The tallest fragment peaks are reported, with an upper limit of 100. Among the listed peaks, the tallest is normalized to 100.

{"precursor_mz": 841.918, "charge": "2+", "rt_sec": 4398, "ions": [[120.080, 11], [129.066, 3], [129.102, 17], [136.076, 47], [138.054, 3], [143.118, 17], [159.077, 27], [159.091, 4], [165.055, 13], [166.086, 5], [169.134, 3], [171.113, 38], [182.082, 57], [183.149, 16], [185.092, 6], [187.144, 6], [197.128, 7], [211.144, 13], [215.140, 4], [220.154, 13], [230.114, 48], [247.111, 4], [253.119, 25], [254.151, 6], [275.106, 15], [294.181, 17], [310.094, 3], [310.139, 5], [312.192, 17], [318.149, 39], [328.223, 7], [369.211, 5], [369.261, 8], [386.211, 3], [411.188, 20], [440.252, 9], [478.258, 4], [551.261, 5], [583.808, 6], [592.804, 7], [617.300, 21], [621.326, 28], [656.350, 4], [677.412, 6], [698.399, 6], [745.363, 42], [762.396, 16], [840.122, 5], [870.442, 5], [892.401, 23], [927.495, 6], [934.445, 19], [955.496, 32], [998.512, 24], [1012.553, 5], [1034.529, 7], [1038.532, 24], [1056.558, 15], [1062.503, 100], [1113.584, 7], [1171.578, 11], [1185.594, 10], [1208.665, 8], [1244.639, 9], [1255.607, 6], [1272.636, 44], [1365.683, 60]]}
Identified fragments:
182.082 y1 +Y
253.119 y2 +A
310.139 y3 +G
411.188 y4 +T
621.326 y6 +PL
1171.578 y11
1365.683 y13 +PP
171.113 b2 +AV
318.149 b3 +M[+15.9949]
762.396 b7
934.445 b9 +GD
1062.503 b10 +Q
1272.636 b12 +PL
254.151 b3-CH4SO
698.399 b7-CH4SO
998.512 b10-CH4SO
1255.607 b12-NH3
143.118 a2
129.066 internal GA
159.077 internal TG
183.149 internal PL-CO
187.144 internal LT-CO
197.128 internal LT-H2O
211.144 internal PL
215.140 internal LT
230.114 internal TGA
247.111 internal VM[+15.9949]
294.181 internal PLT-H2O
312.192 internal PLT
369.211 internal PLTG
440.252 internal QPLT
136.076 Y immonium
Assignment: AVM[+15.9949]PPHIGDQPLTGAY
Estimated confidence: 99%
Modifications: oxidation on M3 | Chemical formula: C75H115N19O23S | Intensity explained: 67% | Bonds covered: 10 of 15 | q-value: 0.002 | From protein: Flavin reductase (NADPH) (BLVRB, P30043) | Location: 148-163 | Organism: Homo sapiens | Residues whose order the peaks leave open: A1-V2, H6-I7, G8-D9, P11-L12

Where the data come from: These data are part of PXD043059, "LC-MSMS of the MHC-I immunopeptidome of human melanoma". The sample was obtained from Homo sapiens. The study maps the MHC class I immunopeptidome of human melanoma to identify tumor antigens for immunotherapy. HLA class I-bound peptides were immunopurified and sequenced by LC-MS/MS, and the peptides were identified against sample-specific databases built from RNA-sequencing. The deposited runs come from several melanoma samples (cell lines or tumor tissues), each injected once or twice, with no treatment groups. Recorded for this sample: extract: MHC class I immunoprecipitated peptides. The workflow contained no protease digestion step. Acquired on orbitrap.